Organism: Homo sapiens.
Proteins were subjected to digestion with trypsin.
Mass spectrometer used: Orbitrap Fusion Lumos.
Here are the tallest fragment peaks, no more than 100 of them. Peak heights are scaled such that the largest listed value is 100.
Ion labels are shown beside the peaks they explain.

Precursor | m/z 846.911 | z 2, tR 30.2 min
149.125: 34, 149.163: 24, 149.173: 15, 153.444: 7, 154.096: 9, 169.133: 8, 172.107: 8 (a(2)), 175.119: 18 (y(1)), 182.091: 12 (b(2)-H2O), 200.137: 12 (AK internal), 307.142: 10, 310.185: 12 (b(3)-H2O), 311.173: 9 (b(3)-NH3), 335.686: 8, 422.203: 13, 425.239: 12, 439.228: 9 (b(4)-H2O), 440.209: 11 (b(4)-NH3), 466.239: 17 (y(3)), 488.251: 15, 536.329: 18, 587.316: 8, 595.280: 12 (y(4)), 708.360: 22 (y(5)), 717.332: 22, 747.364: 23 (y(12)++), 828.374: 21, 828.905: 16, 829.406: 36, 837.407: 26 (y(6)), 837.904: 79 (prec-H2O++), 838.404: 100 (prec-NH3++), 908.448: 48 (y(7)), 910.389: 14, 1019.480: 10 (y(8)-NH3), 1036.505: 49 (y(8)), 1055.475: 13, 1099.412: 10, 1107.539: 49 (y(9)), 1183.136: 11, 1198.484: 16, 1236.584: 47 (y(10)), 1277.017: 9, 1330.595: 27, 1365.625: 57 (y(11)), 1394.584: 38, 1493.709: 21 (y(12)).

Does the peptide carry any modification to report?
No.

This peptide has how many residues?
Peptide length = 14 residues.

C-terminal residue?
Arginine (R)

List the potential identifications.
QAKEEAQAEIEQYR (very high)

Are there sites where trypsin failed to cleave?
No cut occurred after K3, so the count is 1.

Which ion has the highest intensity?
m/z 838.404, ion prec-NH3++, the whole peptide after loss of ammonia.

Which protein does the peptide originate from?
V-type proton ATPase subunit G 1 (ATP6V1G1, O75348), residues 35 to 48.

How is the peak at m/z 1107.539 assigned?
It is y(9) at m/z 1107.539: the last 9 residues (AQAEIEQYR), charge 1+.